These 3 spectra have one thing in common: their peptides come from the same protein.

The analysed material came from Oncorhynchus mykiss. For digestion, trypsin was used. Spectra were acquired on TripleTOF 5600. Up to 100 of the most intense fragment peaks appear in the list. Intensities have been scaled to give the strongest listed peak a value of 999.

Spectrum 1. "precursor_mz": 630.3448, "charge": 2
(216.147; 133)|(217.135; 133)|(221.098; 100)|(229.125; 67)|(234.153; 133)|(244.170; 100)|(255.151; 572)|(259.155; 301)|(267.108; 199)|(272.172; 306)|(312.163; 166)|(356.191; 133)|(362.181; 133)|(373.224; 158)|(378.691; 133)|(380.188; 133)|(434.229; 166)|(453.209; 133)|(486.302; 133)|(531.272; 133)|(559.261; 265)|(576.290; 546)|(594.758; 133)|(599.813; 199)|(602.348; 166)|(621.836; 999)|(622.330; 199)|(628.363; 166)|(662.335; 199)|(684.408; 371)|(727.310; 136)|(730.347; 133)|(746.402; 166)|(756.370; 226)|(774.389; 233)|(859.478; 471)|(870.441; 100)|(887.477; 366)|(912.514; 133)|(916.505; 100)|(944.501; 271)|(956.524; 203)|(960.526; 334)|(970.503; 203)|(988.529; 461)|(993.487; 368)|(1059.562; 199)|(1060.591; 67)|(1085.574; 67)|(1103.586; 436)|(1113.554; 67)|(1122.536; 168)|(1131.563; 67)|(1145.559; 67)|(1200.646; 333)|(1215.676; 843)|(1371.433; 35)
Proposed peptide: RFTGNPTITPR, 99%
Peak assignments: y2 at 272.172 | y3-NH3 at 356.191 | y3 at 373.224 | b7-H2O++ at 378.691 | y4 at 486.302 | b5-NH3 at 559.261 | b5 at 576.290 | prec-NH3++ at 621.836 | y6 at 684.408 | b7-H2O at 756.370 | b7 at 774.389 | a8 at 859.478 | b8-NH3 at 870.441 | b8 at 887.477 | y9 at 956.524 | a9 at 960.526 | b9-H2O at 970.503 | b9 at 988.529 | b10 at 1085.574 | y10 at 1103.586

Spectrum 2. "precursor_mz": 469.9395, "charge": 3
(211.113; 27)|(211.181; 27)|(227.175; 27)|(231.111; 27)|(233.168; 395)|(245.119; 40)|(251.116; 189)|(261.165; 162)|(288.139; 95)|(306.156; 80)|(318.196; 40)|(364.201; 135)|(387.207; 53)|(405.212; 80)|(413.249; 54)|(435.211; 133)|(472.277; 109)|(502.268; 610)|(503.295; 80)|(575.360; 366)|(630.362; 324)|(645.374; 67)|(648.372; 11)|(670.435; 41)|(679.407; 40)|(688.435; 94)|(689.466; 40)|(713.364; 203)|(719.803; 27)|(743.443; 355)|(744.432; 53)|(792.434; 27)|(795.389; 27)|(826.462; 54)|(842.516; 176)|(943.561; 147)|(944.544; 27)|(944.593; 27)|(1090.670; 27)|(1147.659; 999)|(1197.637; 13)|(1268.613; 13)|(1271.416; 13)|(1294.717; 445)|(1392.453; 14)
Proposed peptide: LFGFTVLKPTER, 99%
Peak assignments: a2 at 233.168 | b2 at 261.165 | y3-H2O at 387.207 | y3 at 405.212 | y7-NH3++ at 413.249 | y8++ at 472.277 | y4 at 502.268 | y5 at 630.362 | y6 at 743.443 | y7 at 842.516 | y8 at 943.561 | y10 at 1147.659 | y11 at 1294.717

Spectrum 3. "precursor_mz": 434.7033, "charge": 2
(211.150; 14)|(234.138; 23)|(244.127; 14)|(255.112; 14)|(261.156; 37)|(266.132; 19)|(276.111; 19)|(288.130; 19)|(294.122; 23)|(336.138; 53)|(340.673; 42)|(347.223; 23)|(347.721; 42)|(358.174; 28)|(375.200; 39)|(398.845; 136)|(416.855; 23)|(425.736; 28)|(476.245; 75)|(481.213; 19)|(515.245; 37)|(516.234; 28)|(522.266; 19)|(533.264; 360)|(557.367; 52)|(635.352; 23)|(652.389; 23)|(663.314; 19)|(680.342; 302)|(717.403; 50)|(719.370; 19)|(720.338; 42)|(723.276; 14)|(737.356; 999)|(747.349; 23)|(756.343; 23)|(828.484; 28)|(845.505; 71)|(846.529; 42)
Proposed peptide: MGFGTNNK, 99%
Peak assignments: y2-NH3 at 244.127 | y2 at 261.156 | b3 at 336.138 | y6++ at 340.673 | y3-NH3 at 358.174 | y3 at 375.200 | y4 at 476.245 | y5-NH3 at 516.234 | y5 at 533.264 | y6-NH3 at 663.314 | y6 at 680.342 | y7-NH3 at 720.338 | y7 at 737.356

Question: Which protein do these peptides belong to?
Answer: Polyamine oxidase (GSONMT00034131001, A0A060Y2S9).

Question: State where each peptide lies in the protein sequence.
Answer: MGFGTNNK (308-315), LFGFTVLKPTER (357-368), RFTGNPTITPR (403-413).

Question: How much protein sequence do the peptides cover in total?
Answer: 31 of 505 residues (6%).